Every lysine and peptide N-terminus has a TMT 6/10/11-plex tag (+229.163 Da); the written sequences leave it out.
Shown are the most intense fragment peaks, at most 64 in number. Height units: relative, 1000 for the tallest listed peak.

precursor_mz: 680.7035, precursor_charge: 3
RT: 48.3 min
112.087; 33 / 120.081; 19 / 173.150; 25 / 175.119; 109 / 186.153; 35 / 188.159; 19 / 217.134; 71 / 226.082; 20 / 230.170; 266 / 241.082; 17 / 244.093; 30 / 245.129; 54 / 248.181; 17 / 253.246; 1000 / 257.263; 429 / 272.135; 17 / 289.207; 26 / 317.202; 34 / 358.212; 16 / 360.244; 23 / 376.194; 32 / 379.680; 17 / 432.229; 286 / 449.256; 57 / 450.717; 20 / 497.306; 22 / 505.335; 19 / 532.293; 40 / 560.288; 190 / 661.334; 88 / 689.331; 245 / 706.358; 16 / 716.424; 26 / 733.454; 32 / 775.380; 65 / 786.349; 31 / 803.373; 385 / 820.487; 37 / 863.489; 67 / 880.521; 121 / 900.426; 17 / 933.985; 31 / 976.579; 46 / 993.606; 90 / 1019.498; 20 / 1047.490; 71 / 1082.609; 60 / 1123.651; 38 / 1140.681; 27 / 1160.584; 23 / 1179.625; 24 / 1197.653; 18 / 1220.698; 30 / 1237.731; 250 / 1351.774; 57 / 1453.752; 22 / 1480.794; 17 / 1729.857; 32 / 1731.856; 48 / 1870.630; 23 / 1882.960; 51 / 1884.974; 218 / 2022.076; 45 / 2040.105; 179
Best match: SDQENPFIFKSNR - 99%
Calculated monoisotopic mass: 2039.0842 Da | Error: +2.2 ppm | Intensity explained: 58% | Bond coverage: 11 of 12 | Observed mass: 2039.089 Da | Order taken from the database: S11-N12
Interpreted peaks:
112.087; 33 <imm. R-17> / 120.081; 19 <imm. F> / 173.150; 25 <?> / 175.119; 109 <y1> / 186.153; 35 <?> / 188.159; 19 <?> / 217.134; 71 <internal PF-28> / 226.082; 20 <?> / 230.170; 266 <intact tag> / 241.082; 17 <?> / 244.093; 30 <internal DQ> / 245.129; 54 <internal PF> / 248.181; 17 <?> / 253.246; 1000 <?> / 257.263; 429 <?> / 272.135; 17 <y2-17> / 289.207; 26 <a1> / 317.202; 34 <b1> / 358.212; 16 <internal PFI> / 360.244; 23 <?> / 376.194; 32 <y3> / 379.680; 17 <?> / 432.229; 286 <b2> / 449.256; 57 <?> / 450.717; 20 <?> / 497.306; 22 <y6^2> / 505.335; 19 <internal FK> / 532.293; 40 <a3> / 560.288; 190 <b3> / 661.334; 88 <a4> / 689.331; 245 <b4> / 706.358; 16 <?> / 716.424; 26 <y4-17> / 733.454; 32 <y4> / 775.380; 65 <a5> / 786.349; 31 <b5-17> / 803.373; 385 <b5> / 820.487; 37 <?> / 863.489; 67 <y5-17> / 880.521; 121 <y5> / 900.426; 17 <b6> / 933.985; 31 <?> / 976.579; 46 <y6-17> / 993.606; 90 <y6> / 1019.498; 20 <a7> / 1047.490; 71 <b7> / 1082.609; 60 <?> / 1123.651; 38 <y7-17> / 1140.681; 27 <y7> / 1160.584; 23 <b8> / 1179.625; 24 <?> / 1197.653; 18 <?> / 1220.698; 30 <y8-17> / 1237.731; 250 <y8> / 1351.774; 57 <y9> / 1453.752; 22 <?> / 1480.794; 17 <?> / 1729.857; 32 <?> / 1731.856; 48 <?> / 1870.630; 23 <?> / 1882.960; 51 <?> / 1884.974; 218 <?> / 2022.076; 45 <?> / 2040.105; 179 <p>

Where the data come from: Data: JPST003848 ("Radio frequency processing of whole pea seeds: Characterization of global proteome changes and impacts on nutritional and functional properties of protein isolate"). The sample material stems from Lathyrus oleraceus subsp. oleraceus. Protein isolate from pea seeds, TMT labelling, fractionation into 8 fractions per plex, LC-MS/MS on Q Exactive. The proteins had been digested by trypsin. The measurements were made on Q Exactive.